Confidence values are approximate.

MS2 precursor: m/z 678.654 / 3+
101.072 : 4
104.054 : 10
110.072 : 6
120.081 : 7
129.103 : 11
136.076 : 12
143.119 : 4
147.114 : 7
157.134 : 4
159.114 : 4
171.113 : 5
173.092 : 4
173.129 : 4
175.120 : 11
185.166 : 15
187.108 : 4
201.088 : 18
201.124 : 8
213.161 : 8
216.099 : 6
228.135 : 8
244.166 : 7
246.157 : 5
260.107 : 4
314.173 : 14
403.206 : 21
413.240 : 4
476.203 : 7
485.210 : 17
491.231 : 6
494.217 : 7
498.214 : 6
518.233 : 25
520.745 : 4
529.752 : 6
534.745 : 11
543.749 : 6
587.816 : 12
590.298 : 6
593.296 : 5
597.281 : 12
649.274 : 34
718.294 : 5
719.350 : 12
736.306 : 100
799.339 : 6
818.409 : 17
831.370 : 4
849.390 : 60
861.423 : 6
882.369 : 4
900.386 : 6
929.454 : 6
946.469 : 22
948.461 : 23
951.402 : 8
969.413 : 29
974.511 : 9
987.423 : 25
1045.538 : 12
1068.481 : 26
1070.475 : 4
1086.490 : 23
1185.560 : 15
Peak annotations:
m/z 175.120: y1 +R
m/z 403.206: y3 +NN
m/z 518.233: y4 +D
m/z 649.274: y5 +M
m/z 736.306: y6 +S
m/z 849.390: y7 +L
m/z 948.461: y8 +V
m/z 260.107: b2 +MQ
m/z 498.214: b4 +TH
m/z 597.281: b5 +V
m/z 799.339: b7 +SD
m/z 900.386: b8 +T
m/z 987.423: b9 +S
m/z 494.217: b9 2+
m/z 1086.490: b10 +V
m/z 543.749: b10 2+
m/z 1185.560: b11 +V
m/z 718.294: y6-H2O
m/z 969.413: b9-H2O
m/z 485.210: b9-H2O 2+
m/z 1068.481: b10-H2O
m/z 534.745: b10-H2O 2+
m/z 159.114: internal VS-CO
m/z 173.129: internal LS-CO
m/z 185.166: internal VL-CO
m/z 187.108: internal VS
m/z 201.124: internal LS
m/z 213.161: internal VL
m/z 101.072: imm Q
m/z 104.054: imm M
m/z 110.072: imm H
Matches:
#1 MQTHVSDTSVVLSMDNNR - 0.99
Formula: C81H136N26O31S2; Calculated monoisotopic mass: 2032.9306 Da; Matched intensity: 67%; Order not shown by the fragments: M1-Q2, T3-H4, S6-D7

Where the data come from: In terms of species, the sample is from Homo sapiens. Experimental condition: material: cell line; clinical group: cervical cancer; strain: ME180C13. Fragmentation method: HCD.